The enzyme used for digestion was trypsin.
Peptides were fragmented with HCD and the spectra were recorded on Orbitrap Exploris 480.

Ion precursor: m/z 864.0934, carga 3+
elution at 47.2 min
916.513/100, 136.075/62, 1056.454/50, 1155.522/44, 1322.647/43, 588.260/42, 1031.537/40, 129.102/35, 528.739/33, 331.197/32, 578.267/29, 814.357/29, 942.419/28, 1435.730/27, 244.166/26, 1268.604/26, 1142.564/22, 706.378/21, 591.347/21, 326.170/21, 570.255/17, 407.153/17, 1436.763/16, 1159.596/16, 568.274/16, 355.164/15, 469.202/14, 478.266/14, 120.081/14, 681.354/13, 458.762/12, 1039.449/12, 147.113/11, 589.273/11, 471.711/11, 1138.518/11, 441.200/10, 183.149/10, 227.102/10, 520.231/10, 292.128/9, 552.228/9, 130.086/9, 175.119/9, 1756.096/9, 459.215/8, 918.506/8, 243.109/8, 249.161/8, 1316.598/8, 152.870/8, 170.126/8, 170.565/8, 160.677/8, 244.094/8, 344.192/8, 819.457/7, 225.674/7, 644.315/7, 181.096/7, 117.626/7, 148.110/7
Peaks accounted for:
147.113 → y1
244.166 → y2
331.197 → y3
478.266 → y4
591.347 → y5
706.378 → y6
819.457 → y7
916.513 → y8
458.762 → y8 2+
1031.537 → y9
1159.596 → y10
1322.647 → y11
1435.730 → y12
344.192 → b3
459.215 → b4
588.260 → b5
814.357 → b7
942.419 → b8
471.711 → b8 2+
1056.454 → b9
528.739 → b9 2+
1155.522 → b10
578.267 → b10 2+
1268.604 → b11
129.102 → y1-H2O
130.086 → y1-NH3
1142.564 → y10-NH3
570.255 → b5-H2O
227.102 → internal EP
243.109 → internal QN
244.094 → internal QD
292.128 → internal YQ
326.170 → internal DPI
407.153 → internal YQD
441.200 → internal DPID
469.202 → internal PEQN
568.274 → internal PEQNV
681.354 → internal PEQNVI
120.081 → F immonium
136.075 → Y immonium
Proposed sequence: KTNDEPEQNVIYQDPIDLFSPK, confident
Molecular formula: C115H176N28O40 | Precursor error: -0.6 ppm | Backbone bonds with an ion: 18 of 21 | Precursor neutral mass: 2589.258 Da